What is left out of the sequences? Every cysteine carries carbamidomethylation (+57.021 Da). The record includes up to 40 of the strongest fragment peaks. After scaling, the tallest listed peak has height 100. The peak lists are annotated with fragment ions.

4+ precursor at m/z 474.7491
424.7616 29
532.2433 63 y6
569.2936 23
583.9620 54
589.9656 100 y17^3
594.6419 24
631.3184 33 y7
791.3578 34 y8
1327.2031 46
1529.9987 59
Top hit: KPARLPGFHTCVGGGGER (confidence 60%) / anything else (confidence 40%)

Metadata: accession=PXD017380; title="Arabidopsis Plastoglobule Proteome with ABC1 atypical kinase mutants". The sample comes from Arabidopsis thaliana. Protein digestion was performed with trypsin. MS used: Q Exactive.